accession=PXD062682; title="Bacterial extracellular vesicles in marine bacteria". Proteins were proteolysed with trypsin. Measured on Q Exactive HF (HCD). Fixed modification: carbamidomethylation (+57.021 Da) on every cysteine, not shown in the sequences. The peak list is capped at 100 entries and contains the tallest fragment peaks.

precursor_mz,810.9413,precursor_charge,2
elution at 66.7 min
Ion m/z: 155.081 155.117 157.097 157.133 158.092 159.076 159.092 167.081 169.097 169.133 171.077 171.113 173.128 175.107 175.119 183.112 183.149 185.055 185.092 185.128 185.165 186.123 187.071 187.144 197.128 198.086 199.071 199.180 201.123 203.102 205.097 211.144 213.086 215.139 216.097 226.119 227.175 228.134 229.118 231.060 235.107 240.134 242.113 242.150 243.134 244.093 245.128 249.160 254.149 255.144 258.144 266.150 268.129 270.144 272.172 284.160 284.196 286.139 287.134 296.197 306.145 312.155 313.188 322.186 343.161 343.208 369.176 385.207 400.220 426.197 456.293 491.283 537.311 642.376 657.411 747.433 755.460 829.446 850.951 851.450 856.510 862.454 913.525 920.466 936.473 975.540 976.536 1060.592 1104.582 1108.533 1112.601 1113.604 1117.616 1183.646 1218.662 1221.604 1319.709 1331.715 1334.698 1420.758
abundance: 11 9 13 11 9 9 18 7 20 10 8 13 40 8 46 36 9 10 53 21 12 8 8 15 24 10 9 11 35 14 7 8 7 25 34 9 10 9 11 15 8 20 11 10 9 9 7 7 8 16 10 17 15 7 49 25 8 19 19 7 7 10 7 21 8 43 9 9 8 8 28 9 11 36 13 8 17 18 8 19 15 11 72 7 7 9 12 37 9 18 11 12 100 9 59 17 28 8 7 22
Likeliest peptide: VTTTTGFGTLWLAPR (0.99)
Mods: none; Molecular formula: C75H117N19O21; Calculated monoisotopic mass: 1619.8671 Da; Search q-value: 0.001; Observed mass: 1619.868 Da
Peak identities: 157.133 LA-CO internal | 158.092 y1-NH3 | 159.076 TG internal | 159.092 imm W | 169.097 AP internal | 173.128 a2 | 175.107 TT-CO internal | 175.119 y1 | 183.112 b2-H2O | 185.092 TT-H2O internal | 185.128 LA internal | 187.144 TL-CO internal | 197.128 TL-H2O internal | 201.123 b2 | 203.102 TT internal | 205.097 GF internal | 215.139 TL internal | 255.144 y2-NH3 | 272.172 y2 | 284.160 b3-H2O | 306.145 TGF internal | 343.208 y3 | 385.207 b4-H2O | 456.293 y4 | 642.376 y5 | 755.460 y6 | 856.510 y7 | 913.525 y8 | 1060.592 y9 | 1117.616 y10 | 1218.662 y11 | 1319.709 y12 | 1420.758 y13